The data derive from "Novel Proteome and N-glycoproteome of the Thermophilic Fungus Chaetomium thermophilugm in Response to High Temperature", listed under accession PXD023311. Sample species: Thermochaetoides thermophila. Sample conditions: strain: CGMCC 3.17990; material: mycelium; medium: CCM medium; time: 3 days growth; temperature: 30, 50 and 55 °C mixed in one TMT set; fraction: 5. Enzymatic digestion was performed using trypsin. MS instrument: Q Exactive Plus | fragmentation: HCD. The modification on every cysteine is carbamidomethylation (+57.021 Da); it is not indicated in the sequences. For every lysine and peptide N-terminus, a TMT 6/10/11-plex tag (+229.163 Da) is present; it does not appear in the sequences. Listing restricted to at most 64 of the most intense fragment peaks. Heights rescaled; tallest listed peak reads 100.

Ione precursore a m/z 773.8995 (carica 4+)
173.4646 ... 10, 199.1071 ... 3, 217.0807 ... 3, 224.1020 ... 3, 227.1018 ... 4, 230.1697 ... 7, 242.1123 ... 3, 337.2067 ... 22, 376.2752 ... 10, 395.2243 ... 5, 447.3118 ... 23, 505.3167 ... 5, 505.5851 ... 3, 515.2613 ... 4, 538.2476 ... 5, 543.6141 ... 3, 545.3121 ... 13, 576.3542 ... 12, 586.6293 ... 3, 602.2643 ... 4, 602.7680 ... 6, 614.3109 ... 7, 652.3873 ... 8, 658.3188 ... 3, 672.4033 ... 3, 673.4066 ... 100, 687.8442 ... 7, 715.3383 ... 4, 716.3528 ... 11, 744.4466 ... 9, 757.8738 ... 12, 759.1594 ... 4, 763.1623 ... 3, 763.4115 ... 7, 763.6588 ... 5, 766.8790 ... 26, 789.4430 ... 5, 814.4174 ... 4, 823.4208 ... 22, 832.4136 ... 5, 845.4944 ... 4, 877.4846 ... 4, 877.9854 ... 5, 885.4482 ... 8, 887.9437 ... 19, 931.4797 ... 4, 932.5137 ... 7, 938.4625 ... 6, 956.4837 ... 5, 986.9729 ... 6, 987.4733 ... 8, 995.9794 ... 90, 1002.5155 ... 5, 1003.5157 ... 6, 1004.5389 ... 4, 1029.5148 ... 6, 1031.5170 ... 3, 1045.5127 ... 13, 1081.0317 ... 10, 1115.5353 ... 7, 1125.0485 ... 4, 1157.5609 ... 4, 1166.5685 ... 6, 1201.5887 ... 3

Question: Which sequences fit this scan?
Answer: DNIGERDPTFGTLETDVASTAPEAK
Estimated confidence: 99%

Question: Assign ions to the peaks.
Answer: 199.1071 (PT internal), 217.0807 (TD internal), 227.1018 (PE internal), 230.1697 (intact tag), 337.2067 (y4²⁺), 376.2752 (y1), 447.3118 (y2), 515.2613 (b7²⁺), 576.3542 (y3), 614.3109 (b9²⁺), 673.4066 (y4), 687.8442 (b10²⁺), 716.3528 (b11²⁺), 744.4466 (y5), 757.8738 (b12-H2O²⁺), 766.8790 (b12²⁺), 814.4174 (b13-H2O²⁺), 823.4208 (b13²⁺), 845.4944 (y6), 887.9437 (b14²⁺), 938.4625 (b15²⁺), 986.9729 (b16-H2O²⁺), 987.4733 (b16-NH3²⁺), 995.9794 (b16²⁺), 1029.5148 (b7), 1045.5127 (b17²⁺), 1081.0317 (b18²⁺), 1115.5353 (b19-H2O²⁺), 1166.5685 (b20-NH3²⁺), 1201.5887 (b21-H2O²⁺)

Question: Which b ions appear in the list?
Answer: b7, b9, b10, b11, b12, b13, b14, b15, b16, b17 and b18.